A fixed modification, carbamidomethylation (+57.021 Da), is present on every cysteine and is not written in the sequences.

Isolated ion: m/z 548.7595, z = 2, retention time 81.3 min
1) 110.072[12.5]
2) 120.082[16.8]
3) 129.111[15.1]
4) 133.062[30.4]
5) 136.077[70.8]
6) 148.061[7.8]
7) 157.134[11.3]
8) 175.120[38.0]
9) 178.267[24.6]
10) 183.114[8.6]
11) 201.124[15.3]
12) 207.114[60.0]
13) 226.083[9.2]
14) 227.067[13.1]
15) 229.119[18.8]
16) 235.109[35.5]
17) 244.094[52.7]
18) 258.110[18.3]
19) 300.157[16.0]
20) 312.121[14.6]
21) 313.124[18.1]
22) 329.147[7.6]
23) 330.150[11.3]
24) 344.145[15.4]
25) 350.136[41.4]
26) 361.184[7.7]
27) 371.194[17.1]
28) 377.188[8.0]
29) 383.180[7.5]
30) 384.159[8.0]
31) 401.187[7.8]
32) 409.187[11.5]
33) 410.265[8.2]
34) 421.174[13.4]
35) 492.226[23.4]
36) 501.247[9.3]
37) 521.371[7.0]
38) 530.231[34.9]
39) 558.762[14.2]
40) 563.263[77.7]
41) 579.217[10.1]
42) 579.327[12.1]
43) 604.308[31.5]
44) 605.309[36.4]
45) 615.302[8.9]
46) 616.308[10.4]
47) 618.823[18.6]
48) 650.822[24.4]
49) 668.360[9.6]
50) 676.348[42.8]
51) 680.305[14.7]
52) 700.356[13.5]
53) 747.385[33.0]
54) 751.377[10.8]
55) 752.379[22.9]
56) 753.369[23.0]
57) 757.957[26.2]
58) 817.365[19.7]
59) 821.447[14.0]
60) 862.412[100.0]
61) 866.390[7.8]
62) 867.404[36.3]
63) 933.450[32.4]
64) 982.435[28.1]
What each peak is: 136.077 = imm Y | 175.120 = y1+ | 207.114 = a2+ | 235.109 = b2+ | 258.110 = internal-ADA | 300.157 = internal-DAL | 350.136 = b3+ | 361.184 = y3+ | 371.194 = internal-ADAL | 421.174 = b4+ | 492.226 = y4+ | 563.263 = y5+ | 676.348 = y6+ | 747.385 = y7+ | 862.412 = y8+ | 933.450 = y9+
Peptide call: YADALAMADR, very strong
Error: +2.3 ppm
Share of listed intensity explained: 44%
Bonds covered: 8 of 9
From protein: Glutamine synthetase protein (glnA3, Q2K682)
Protein positions: 218-227
Observed mass: 1095.504 Da
Order taken from the database: A8-D9

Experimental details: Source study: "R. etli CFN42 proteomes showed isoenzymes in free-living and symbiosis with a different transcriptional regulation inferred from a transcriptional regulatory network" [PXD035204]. The sample originates from Rhizobium etli CFN 42. The sample: strain: CFN42; material: bacteroids from root nodules; setting: symbiosis with Phaseolus vulgaris; time: 18 days post-inoculation. Proteins were subjected to digestion with trypsin. Measured on LTQ (HCD).